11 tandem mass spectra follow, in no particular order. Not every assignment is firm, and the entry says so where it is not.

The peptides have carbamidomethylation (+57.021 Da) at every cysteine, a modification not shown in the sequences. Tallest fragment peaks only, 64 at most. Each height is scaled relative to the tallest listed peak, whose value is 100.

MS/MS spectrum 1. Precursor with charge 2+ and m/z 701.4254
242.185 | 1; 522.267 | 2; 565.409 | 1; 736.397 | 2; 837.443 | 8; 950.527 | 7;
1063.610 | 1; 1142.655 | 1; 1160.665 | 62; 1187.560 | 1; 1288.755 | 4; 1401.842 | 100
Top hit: LKPILTK[hydroxyisobutyryl]YSPR
Chance of being right: 90%
Also possible: none
Source protein: Neprilysin (Mme, Q61391)
Measured neutral mass: 1400.836 Da
Assignments:
242.185 | 1 <b_2>; 522.267 | 2 <y_4>; 565.409 | 1 <b_5>; 736.397 | 2 <y_5>; 837.443 | 8 <y_6>; 950.527 | 7 <y_7>;
1063.610 | 1 <y_8>; 1142.655 | 1 <y_9-H2O>; 1160.665 | 62 <y_9>; 1187.560 | 1 <unknown>; 1288.755 | 4 <y_10>; 1401.842 | 100 <precursor>

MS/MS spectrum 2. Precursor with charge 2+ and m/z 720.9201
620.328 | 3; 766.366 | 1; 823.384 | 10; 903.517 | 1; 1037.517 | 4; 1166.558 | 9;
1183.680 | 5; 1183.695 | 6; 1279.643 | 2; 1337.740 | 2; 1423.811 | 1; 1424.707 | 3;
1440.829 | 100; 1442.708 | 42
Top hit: KEPALLELEGK[hydroxyisobutyryl]K
Chance of being right: 20%
Also possible: KEPALLELEGKK[hydroxyisobutyryl], probability 15%
The site of the modification is ambiguous.
Measured neutral mass: 1439.826 Da
Assignments, taking the likeliest candidate:
620.328 | 3 <unknown>; 766.366 | 1 <unknown>; 823.384 | 10 <unknown>; 903.517 | 1 <unknown>; 1037.517 | 4 <unknown>; 1166.558 | 9 <unknown>;
1183.680 | 5 <unknown>; 1183.695 | 6 <y_10>; 1279.643 | 2 <unknown>; 1337.740 | 2 <unknown>; 1423.811 | 1 <unknown>; 1424.707 | 3 <unknown>;
1440.829 | 100 <precursor>; 1442.708 | 42 <unknown>

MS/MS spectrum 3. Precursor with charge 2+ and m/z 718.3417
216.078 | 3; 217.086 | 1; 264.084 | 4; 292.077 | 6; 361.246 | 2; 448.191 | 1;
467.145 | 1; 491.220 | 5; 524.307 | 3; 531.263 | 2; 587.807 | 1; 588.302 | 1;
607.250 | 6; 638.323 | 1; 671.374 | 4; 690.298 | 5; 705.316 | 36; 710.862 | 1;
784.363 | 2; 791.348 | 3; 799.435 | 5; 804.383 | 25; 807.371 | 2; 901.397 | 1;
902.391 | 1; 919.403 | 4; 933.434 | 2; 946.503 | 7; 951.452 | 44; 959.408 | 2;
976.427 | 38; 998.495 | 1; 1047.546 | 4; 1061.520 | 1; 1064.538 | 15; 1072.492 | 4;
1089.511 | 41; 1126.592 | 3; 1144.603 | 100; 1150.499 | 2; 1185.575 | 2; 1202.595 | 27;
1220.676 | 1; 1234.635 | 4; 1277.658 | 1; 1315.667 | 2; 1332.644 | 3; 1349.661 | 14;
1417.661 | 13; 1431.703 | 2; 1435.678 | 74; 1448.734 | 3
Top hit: CMPTFQFYK[hydroxyisobutyryl]K
Chance of being right: 75%
Also possible: CMPTFQFYKK[hydroxyisobutyryl], probability 10%
The site of the modification is ambiguous.
Source protein: Thioredoxin (Txn, P10639)
Measured neutral mass: 1434.669 Da
Assignments, taking the likeliest candidate:
216.078 | 3 <unknown>; 217.086 | 1 <unknown>; 264.084 | 4 <a_2>; 292.077 | 6 <b_2>; 361.246 | 2 <y_2>; 448.191 | 1 <unknown>;
467.145 | 1 <unknown>; 491.220 | 5 <unknown>; 524.307 | 3 <y_3>; 531.263 | 2 <unknown>; 587.807 | 1 <unknown>; 588.302 | 1 <unknown>;
607.250 | 6 <unknown>; 638.323 | 1 <y_9++>; 671.374 | 4 <y_4>; 690.298 | 5 <unknown>; 705.316 | 36 <unknown>; 710.862 | 1 <unknown>;
784.363 | 2 <PTFQFY internal>; 791.348 | 3 <unknown>; 799.435 | 5 <y_5>; 804.383 | 25 <unknown>; 807.371 | 2 <unknown>; 901.397 | 1 <unknown>;
902.391 | 1 <unknown>; 919.403 | 4 <unknown>; 933.434 | 2 <unknown>; 946.503 | 7 <y_6>; 951.452 | 44 <unknown>; 959.408 | 2 <unknown>;
976.427 | 38 <unknown>; 998.495 | 1 <unknown>; 1047.546 | 4 <y_7>; 1061.520 | 1 <unknown>; 1064.538 | 15 <unknown>; 1072.492 | 4 <unknown>;
1089.511 | 41 <unknown>; 1126.592 | 3 <y_8-H2O>; 1144.603 | 100 <y_8>; 1150.499 | 2 <unknown>; 1185.575 | 2 <unknown>; 1202.595 | 27 <unknown>;
1220.676 | 1 <unknown>; 1234.635 | 4 <unknown>; 1277.658 | 1 <unknown>; 1315.667 | 2 <unknown>; 1332.644 | 3 <unknown>; 1349.661 | 14 <unknown>;
1417.661 | 13 <unknown>; 1431.703 | 2 <unknown>; 1435.678 | 74 <precursor>; 1448.734 | 3 <unknown>

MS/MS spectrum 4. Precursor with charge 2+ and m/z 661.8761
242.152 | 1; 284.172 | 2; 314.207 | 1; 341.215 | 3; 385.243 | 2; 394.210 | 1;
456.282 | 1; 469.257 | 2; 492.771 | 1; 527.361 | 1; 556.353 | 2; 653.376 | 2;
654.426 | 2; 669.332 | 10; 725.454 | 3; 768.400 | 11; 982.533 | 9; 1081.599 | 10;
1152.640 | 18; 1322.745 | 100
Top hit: AVAVK[hydroxyisobutyryl]VAEGQHK
Chance of being right: 90%
Also possible: none
Source protein: Lon protease homolog 2, peroxisomal (Lonp2, Q9DBN5)
Measured neutral mass: 1321.738 Da
Assignments:
242.152 | 1 <b_3>; 284.172 | 2 <y_2>; 314.207 | 1 <unknown>; 341.215 | 3 <b_4>; 385.243 | 2 <AVK[hydroxyisobutyryl] internal>; 394.210 | 1 <unknown>;
456.282 | 1 <unknown>; 469.257 | 2 <y_4>; 492.771 | 1 <unknown>; 527.361 | 1 <unknown>; 556.353 | 2 <unknown>; 653.376 | 2 <unknown>;
654.426 | 2 <b_6>; 669.332 | 10 <y_6>; 725.454 | 3 <b_7>; 768.400 | 11 <y_7>; 982.533 | 9 <y_8>; 1081.599 | 10 <y_9>;
1152.640 | 18 <y_10>; 1322.745 | 100 <precursor>

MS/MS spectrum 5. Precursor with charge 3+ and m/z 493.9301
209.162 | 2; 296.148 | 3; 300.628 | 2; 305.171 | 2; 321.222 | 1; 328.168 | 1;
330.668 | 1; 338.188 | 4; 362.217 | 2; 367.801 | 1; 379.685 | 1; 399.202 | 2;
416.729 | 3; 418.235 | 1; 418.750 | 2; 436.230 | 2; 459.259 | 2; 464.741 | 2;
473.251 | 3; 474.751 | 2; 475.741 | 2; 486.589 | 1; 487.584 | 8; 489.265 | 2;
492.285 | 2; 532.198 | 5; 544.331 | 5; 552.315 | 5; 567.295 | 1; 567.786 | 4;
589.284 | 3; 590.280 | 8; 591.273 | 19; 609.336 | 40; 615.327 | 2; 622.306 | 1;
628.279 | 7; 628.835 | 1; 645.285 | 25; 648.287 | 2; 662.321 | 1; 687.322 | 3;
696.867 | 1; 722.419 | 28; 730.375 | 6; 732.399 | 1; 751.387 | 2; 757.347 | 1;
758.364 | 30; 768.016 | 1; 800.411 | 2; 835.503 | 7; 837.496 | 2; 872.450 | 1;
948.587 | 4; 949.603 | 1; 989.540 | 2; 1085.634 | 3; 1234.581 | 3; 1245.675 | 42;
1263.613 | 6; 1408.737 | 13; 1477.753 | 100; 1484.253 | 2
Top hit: AYCHILLGK[hydroxyisobutyryl]YR
Chance of being right: 90%
Also possible: none
Source protein: Protein SGT1 homolog (Sugt1, Q9CX34)
Measured neutral mass: 1478.768 Da
Assignments:
209.162 | 2 <unknown>; 296.148 | 3 <unknown>; 300.628 | 2 <unknown>; 305.171 | 2 <y_4++>; 321.222 | 1 <unknown>; 328.168 | 1 <unknown>;
330.668 | 1 <unknown>; 338.188 | 4 <unknown>; 362.217 | 2 <unknown>; 367.801 | 1 <unknown>; 379.685 | 1 <b_6++>; 399.202 | 2 <unknown>;
416.729 | 3 <unknown>; 418.235 | 1 <unknown>; 418.750 | 2 <unknown>; 436.230 | 2 <b_7++>; 459.259 | 2 <unknown>; 464.741 | 2 <b_8++>;
473.251 | 3 <unknown>; 474.751 | 2 <unknown>; 475.741 | 2 <unknown>; 486.589 | 1 <unknown>; 487.584 | 8 <unknown>; 489.265 | 2 <unknown>;
492.285 | 2 <unknown>; 532.198 | 5 <b_4>; 544.331 | 5 <unknown>; 552.315 | 5 <y_3>; 567.295 | 1 <unknown>; 567.786 | 4 <unknown>;
589.284 | 3 <unknown>; 590.280 | 8 <unknown>; 591.273 | 19 <unknown>; 609.336 | 40 <y_4>; 615.327 | 2 <unknown>; 622.306 | 1 <unknown>;
628.279 | 7 <unknown>; 628.835 | 1 <unknown>; 645.285 | 25 <b_5>; 648.287 | 2 <unknown>; 662.321 | 1 <unknown>; 687.322 | 3 <unknown>;
696.867 | 1 <unknown>; 722.419 | 28 <y_5>; 730.375 | 6 <a_6>; 732.399 | 1 <unknown>; 751.387 | 2 <unknown>; 757.347 | 1 <unknown>;
758.364 | 30 <b_6>; 768.016 | 1 <unknown>; 800.411 | 2 <unknown>; 835.503 | 7 <y_6>; 837.496 | 2 <unknown>; 872.450 | 1 <unknown>;
948.587 | 4 <y_7>; 949.603 | 1 <unknown>; 989.540 | 2 <unknown>; 1085.634 | 3 <y_8>; 1234.581 | 3 <unknown>; 1245.675 | 42 <y_9>;
1263.613 | 6 <unknown>; 1408.737 | 13 <y_10>; 1477.753 | 100 <unknown>; 1484.253 | 2 <unknown>

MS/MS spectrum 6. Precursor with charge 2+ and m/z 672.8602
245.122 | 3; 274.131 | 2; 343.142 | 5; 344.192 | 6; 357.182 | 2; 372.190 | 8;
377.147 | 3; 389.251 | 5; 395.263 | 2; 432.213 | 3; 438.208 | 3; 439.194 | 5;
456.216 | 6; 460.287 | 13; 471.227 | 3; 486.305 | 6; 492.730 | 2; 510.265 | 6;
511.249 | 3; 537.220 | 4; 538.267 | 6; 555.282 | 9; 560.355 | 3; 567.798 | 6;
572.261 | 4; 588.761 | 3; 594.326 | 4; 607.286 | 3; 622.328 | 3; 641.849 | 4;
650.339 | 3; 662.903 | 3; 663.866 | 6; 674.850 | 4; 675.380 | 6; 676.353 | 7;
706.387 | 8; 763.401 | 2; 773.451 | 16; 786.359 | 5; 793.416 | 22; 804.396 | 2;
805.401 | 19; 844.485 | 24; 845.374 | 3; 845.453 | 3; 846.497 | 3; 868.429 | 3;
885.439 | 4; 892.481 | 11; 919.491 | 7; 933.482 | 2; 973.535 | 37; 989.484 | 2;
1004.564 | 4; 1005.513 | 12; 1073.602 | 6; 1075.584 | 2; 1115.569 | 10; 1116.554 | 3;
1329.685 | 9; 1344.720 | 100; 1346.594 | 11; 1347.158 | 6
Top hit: SANVEAVDVAK[hydroxyisobutyryl]R
Chance of being right: 90%
Also possible: none
Source protein: Glycine dehydrogenase (decarboxylating), mitochondrial (Gldc, Q91W43)
Measured neutral mass: 1343.706 Da
Assignments:
245.122 | 3 <a_3>; 274.131 | 2 <unknown>; 343.142 | 5 <unknown>; 344.192 | 6 <a_4>; 357.182 | 2 <unknown>; 372.190 | 8 <b_4>;
377.147 | 3 <unknown>; 389.251 | 5 <y_2>; 395.263 | 2 <unknown>; 432.213 | 3 <unknown>; 438.208 | 3 <unknown>; 439.194 | 5 <unknown>;
456.216 | 6 <unknown>; 460.287 | 13 <y_3>; 471.227 | 3 <unknown>; 486.305 | 6 <unknown>; 492.730 | 2 <unknown>; 510.265 | 6 <unknown>;
511.249 | 3 <unknown>; 537.220 | 4 <unknown>; 538.267 | 6 <unknown>; 555.282 | 9 <unknown>; 560.355 | 3 <unknown>; 567.798 | 6 <unknown>;
572.261 | 4 <b_6>; 588.761 | 3 <unknown>; 594.326 | 4 <unknown>; 607.286 | 3 <unknown>; 622.328 | 3 <unknown>; 641.849 | 4 <unknown>;
650.339 | 3 <unknown>; 662.903 | 3 <unknown>; 663.866 | 6 <precursor-H2O++>; 674.850 | 4 <unknown>; 675.380 | 6 <unknown>; 676.353 | 7 <unknown>;
706.387 | 8 <unknown>; 763.401 | 2 <unknown>; 773.451 | 16 <y_6>; 786.359 | 5 <b_8>; 793.416 | 22 <unknown>; 804.396 | 2 <unknown>;
805.401 | 19 <unknown>; 844.485 | 24 <y_7>; 845.374 | 3 <unknown>; 845.453 | 3 <unknown>; 846.497 | 3 <unknown>; 868.429 | 3 <unknown>;
885.439 | 4 <b_9>; 892.481 | 11 <unknown>; 919.491 | 7 <unknown>; 933.482 | 2 <unknown>; 973.535 | 37 <y_8>; 989.484 | 2 <unknown>;
1004.564 | 4 <unknown>; 1005.513 | 12 <unknown>; 1073.602 | 6 <unknown>; 1075.584 | 2 <unknown>; 1115.569 | 10 <unknown>; 1116.554 | 3 <unknown>;
1329.685 | 9 <unknown>; 1344.720 | 100 <unknown>; 1346.594 | 11 <unknown>; 1347.158 | 6 <unknown>

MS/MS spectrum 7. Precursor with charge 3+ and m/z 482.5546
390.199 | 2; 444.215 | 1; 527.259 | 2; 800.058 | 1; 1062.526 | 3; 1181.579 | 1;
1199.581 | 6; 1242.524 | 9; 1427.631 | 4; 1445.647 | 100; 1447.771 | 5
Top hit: DMHSAYK[hydroxyisobutyryl]HADGK
Chance of being right: 35%
Also possible: none
Measured neutral mass: 1444.642 Da
Assignments:
390.199 | 2 <y_4>; 444.215 | 1 <y_7-NH3++>; 527.259 | 2 <y_5>; 800.058 | 1 <unknown>; 1062.526 | 3 <y_9>; 1181.579 | 1 <y_10-H2O>;
1199.581 | 6 <y_10>; 1242.524 | 9 <b_10>; 1427.631 | 4 <unknown>; 1445.647 | 100 <precursor>; 1447.771 | 5 <unknown>

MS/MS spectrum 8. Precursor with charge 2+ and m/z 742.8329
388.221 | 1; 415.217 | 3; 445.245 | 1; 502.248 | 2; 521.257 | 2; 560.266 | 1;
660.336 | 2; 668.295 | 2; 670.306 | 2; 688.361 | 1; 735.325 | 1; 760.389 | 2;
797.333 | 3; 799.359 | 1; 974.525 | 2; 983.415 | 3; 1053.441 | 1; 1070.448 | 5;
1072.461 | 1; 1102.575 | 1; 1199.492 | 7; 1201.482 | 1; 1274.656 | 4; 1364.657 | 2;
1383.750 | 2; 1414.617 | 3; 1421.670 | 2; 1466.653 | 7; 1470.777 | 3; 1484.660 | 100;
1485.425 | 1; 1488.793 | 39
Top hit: AK[hydroxyisobutyryl]ESWEM[Oxidation]SSAEK
Chance of being right: 40%
Also possible: none
Measured neutral mass: 1483.651 Da
Assignments:
388.221 | 1 <unknown>; 415.217 | 3 <b_3>; 445.245 | 1 <unknown>; 502.248 | 2 <b_4>; 521.257 | 2 <y_5>; 560.266 | 1 <unknown>;
660.336 | 2 <unknown>; 668.295 | 2 <y_6>; 670.306 | 2 <unknown>; 688.361 | 1 <unknown>; 735.325 | 1 <unknown>; 760.389 | 2 <unknown>;
797.333 | 3 <y_7>; 799.359 | 1 <b_6-H2O>; 974.525 | 2 <unknown>; 983.415 | 3 <y_8>; 1053.441 | 1 <unknown>; 1070.448 | 5 <y_9>;
1072.461 | 1 <unknown>; 1102.575 | 1 <unknown>; 1199.492 | 7 <y_10>; 1201.482 | 1 <unknown>; 1274.656 | 4 <unknown>; 1364.657 | 2 <unknown>;
1383.750 | 2 <unknown>; 1414.617 | 3 <unknown>; 1421.670 | 2 <unknown>; 1466.653 | 7 <unknown>; 1470.777 | 3 <unknown>; 1484.660 | 100 <precursor>;
1485.425 | 1 <unknown>; 1488.793 | 39 <unknown>

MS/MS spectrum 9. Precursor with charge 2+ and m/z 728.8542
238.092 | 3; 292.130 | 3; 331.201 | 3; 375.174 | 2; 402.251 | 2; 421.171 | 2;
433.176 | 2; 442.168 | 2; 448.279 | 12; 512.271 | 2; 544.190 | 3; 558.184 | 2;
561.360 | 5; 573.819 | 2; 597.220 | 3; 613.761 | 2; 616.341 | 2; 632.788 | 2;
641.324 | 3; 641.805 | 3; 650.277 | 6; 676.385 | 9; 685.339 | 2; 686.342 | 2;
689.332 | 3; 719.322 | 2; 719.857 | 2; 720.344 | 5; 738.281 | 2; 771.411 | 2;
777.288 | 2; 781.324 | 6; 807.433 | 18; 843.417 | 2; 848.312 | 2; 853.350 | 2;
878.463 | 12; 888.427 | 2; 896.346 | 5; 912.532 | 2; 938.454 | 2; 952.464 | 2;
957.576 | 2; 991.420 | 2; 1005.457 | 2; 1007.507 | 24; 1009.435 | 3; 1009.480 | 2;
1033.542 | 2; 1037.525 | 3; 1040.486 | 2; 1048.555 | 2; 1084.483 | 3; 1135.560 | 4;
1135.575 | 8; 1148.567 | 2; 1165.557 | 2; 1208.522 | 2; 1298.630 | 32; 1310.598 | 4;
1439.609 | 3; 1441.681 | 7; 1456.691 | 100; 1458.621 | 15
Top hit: SAYQEAMDISK[hydroxyisobutyryl]K
Chance of being right: 85%
Also possible: none
Source protein: 14-3-3 protein sigma (Sfn, O70456)
Measured neutral mass: 1455.694 Da
Assignments:
238.092 | 3 <unknown>; 292.130 | 3 <YQ internal>; 331.201 | 3 <unknown>; 375.174 | 2 <unknown>; 402.251 | 2 <unknown>; 421.171 | 2 <YQE internal>;
433.176 | 2 <b_4-NH3>; 442.168 | 2 <unknown>; 448.279 | 12 <y_3>; 512.271 | 2 <unknown>; 544.190 | 3 <unknown>; 558.184 | 2 <unknown>;
561.360 | 5 <y_4>; 573.819 | 2 <unknown>; 597.220 | 3 <unknown>; 613.761 | 2 <unknown>; 616.341 | 2 <unknown>; 632.788 | 2 <unknown>;
641.324 | 3 <unknown>; 641.805 | 3 <unknown>; 650.277 | 6 <b_6>; 676.385 | 9 <y_5>; 685.339 | 2 <y_11++>; 686.342 | 2 <unknown>;
689.332 | 3 <unknown>; 719.322 | 2 <unknown>; 719.857 | 2 <precursor-H2O++>; 720.344 | 5 <precursor-NH3++>; 738.281 | 2 <unknown>; 771.411 | 2 <unknown>;
777.288 | 2 <unknown>; 781.324 | 6 <b_7>; 807.433 | 18 <y_6>; 843.417 | 2 <unknown>; 848.312 | 2 <unknown>; 853.350 | 2 <unknown>;
878.463 | 12 <y_7>; 888.427 | 2 <unknown>; 896.346 | 5 <b_8>; 912.532 | 2 <unknown>; 938.454 | 2 <unknown>; 952.464 | 2 <unknown>;
957.576 | 2 <unknown>; 991.420 | 2 <b_9-H2O>; 1005.457 | 2 <unknown>; 1007.507 | 24 <y_8>; 1009.435 | 3 <b_9>; 1009.480 | 2 <unknown>;
1033.542 | 2 <unknown>; 1037.525 | 3 <unknown>; 1040.486 | 2 <unknown>; 1048.555 | 2 <unknown>; 1084.483 | 3 <unknown>; 1135.560 | 4 <y_9>;
1135.575 | 8 <unknown>; 1148.567 | 2 <unknown>; 1165.557 | 2 <unknown>; 1208.522 | 2 <unknown>; 1298.630 | 32 <y_10>; 1310.598 | 4 <b_11>;
1439.609 | 3 <unknown>; 1441.681 | 7 <unknown>; 1456.691 | 100 <precursor>; 1458.621 | 15 <unknown>

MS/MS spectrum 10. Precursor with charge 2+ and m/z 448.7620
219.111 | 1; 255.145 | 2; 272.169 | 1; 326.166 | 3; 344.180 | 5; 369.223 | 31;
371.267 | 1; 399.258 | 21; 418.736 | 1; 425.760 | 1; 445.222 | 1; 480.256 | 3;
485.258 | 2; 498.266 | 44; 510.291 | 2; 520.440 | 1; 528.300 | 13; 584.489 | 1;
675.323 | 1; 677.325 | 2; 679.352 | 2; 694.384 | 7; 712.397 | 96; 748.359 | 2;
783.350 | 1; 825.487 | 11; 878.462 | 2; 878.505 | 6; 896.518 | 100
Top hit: ALK[hydroxyisobutyryl]EPPR
Chance of being right: 90%
Also possible: none
Source protein: Large ribosomal subunit protein uL11 (Rpl12, P35979)
Measured neutral mass: 895.509 Da
Assignments:
219.111 | 1 <unknown>; 255.145 | 2 <y_2-NH3>; 272.169 | 1 <y_2>; 326.166 | 3 <unknown>; 344.180 | 5 <K[hydroxyisobutyryl]E internal>; 369.223 | 31 <y_3>;
371.267 | 1 <a_3>; 399.258 | 21 <b_3>; 418.736 | 1 <unknown>; 425.760 | 1 <unknown>; 445.222 | 1 <unknown>; 480.256 | 3 <y_4-H2O>;
485.258 | 2 <unknown>; 498.266 | 44 <y_4>; 510.291 | 2 <b_4-H2O>; 520.440 | 1 <unknown>; 528.300 | 13 <b_4>; 584.489 | 1 <unknown>;
675.323 | 1 <unknown>; 677.325 | 2 <unknown>; 679.352 | 2 <unknown>; 694.384 | 7 <y_5-H2O>; 712.397 | 96 <y_5>; 748.359 | 2 <unknown>;
783.350 | 1 <unknown>; 825.487 | 11 <y_6>; 878.462 | 2 <unknown>; 878.505 | 6 <unknown>; 896.518 | 100 <precursor>

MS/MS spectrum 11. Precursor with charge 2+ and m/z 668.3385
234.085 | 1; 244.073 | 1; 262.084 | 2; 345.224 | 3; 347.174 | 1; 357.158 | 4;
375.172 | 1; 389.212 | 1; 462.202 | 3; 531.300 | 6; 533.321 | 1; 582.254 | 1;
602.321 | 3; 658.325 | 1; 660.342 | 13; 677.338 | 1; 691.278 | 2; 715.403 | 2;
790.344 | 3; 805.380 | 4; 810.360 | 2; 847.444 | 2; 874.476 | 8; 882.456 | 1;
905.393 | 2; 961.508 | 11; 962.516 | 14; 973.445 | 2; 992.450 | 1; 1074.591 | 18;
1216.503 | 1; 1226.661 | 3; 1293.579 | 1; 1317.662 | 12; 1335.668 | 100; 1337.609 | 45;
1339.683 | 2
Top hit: CTLSK[hydroxyisobutyryl]EWGLR
Chance of being right: 90%
Also possible: none
Measured neutral mass: 1334.662 Da
Assignments:
234.085 | 1 <unknown>; 244.073 | 1 <b_2-H2O>; 262.084 | 2 <b_2>; 345.224 | 3 <y_3>; 347.174 | 1 <a_3>; 357.158 | 4 <b_3-H2O>;
375.172 | 1 <b_3>; 389.212 | 1 <unknown>; 462.202 | 3 <b_4>; 531.300 | 6 <y_4>; 533.321 | 1 <unknown>; 582.254 | 1 <unknown>;
602.321 | 3 <unknown>; 658.325 | 1 <b_5-H2O>; 660.342 | 13 <y_5>; 677.338 | 1 <unknown>; 691.278 | 2 <unknown>; 715.403 | 2 <unknown>;
790.344 | 3 <unknown>; 805.380 | 4 <b_6>; 810.360 | 2 <unknown>; 847.444 | 2 <unknown>; 874.476 | 8 <y_6>; 882.456 | 1 <unknown>;
905.393 | 2 <unknown>; 961.508 | 11 <y_7>; 962.516 | 14 <unknown>; 973.445 | 2 <b_7-H2O>; 992.450 | 1 <unknown>; 1074.591 | 18 <y_8>;
1216.503 | 1 <unknown>; 1226.661 | 3 <unknown>; 1293.579 | 1 <unknown>; 1317.662 | 12 <unknown>; 1335.668 | 100 <precursor>; 1337.609 | 45 <unknown>;
1339.683 | 2 <unknown>

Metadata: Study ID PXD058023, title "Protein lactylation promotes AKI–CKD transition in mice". Sample organism: Mus musculus. For digestion, trypsin was used. Measurements were performed with timsTOF Pro as the instrument. Charge deconvolution was applied to those fragments whose charge was readable.